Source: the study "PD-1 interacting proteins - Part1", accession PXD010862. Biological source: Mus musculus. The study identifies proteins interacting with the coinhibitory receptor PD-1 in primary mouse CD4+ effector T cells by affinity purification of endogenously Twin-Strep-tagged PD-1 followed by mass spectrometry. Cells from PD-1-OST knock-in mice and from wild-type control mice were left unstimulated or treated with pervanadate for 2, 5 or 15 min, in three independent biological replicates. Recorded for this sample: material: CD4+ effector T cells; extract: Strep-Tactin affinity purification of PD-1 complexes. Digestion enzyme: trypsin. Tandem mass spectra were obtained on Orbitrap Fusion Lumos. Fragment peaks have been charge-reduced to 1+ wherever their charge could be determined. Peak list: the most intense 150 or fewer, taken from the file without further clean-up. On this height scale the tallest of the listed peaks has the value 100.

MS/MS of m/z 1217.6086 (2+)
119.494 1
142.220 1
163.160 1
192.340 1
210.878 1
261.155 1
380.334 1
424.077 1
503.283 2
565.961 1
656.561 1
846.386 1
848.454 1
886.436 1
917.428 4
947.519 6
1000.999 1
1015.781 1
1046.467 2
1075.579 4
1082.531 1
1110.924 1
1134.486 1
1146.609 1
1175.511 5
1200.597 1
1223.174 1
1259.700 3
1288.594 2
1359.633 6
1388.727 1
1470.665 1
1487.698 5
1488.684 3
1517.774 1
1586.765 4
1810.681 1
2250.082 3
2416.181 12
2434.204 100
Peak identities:
- y2 +NK, 261.155
- y4 +LE, 503.283
- y7 +NND, 846.386
- y8 +A, 917.428
- y9 +E, 1046.467
- y10 +E, 1175.511
- y11 +L, 1288.594
- y12 +A, 1359.633
- y13 +Q, 1487.698
- y14 +V, 1586.765
- y15^2+ +K[+57.0215], 886.436
- y19, 2250.082
- b7, 848.454
- b8 +V, 947.519
- b9 +Q, 1075.579
- b10 +A, 1146.609
- b11 +L, 1259.700
- b12 +E, 1388.727
- b13 +E, 1517.774
- y13-NH3, 1470.665
- p, 2434.204
Call: LASYLDK[+57.0215]VQALEEANNDLENK
Est. probability: 0.65
Other contenders: [+57.0215]-LASYLDKVQALEEANNDLENK (0.05)
The fragments leave the site open.
Measured neutral mass: 2433.203 Da